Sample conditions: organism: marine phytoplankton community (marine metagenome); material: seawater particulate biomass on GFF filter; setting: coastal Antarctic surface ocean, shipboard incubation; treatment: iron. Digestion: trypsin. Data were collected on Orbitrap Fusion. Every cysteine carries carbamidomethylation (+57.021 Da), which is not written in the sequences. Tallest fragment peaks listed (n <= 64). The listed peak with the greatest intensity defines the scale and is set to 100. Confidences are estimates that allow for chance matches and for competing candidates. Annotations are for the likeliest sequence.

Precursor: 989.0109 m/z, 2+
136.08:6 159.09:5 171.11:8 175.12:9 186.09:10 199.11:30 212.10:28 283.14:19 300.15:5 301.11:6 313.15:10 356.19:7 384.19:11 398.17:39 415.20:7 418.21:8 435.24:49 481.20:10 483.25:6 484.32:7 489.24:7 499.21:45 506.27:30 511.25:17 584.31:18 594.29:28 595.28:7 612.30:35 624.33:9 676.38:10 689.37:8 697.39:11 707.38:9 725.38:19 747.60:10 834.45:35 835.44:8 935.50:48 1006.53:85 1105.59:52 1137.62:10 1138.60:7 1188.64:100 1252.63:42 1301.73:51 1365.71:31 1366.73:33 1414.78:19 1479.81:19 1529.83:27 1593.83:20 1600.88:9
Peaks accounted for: 175.12 is y1; 435.24 is y3; 506.27 is y4; 676.38 is y6; 834.45 is y8; 935.50 is y9; 1105.59 is y11; 1252.63 is y12; 1365.71 is y13; 398.17 is b4; 499.21 is b5; 612.30 is b6; 725.38 is b7; 418.21 is y3-NH3; 489.24 is y4-NH3; 1188.64 is y12-CH4SO; 1301.73 is y13-CH4SO; 481.20 is b5-H2O; 594.29 is b6-H2O; 595.28 is b6-NH3; 707.38 is b7-H2O; 584.31 is a6; 697.39 is a7; 171.11 is int(LG); 186.09 is int(NA); 212.10 is int(PN); 283.14 is int(PNA); 384.19 is int(PNAT)
Candidates, best first:
#1 DPNATIIM(ox)LGTGTGIAP(ox)FR (likely, 70%)
#2 another sequence or form (long shot, 30%)
Precursor neutral mass: 1976.007 Da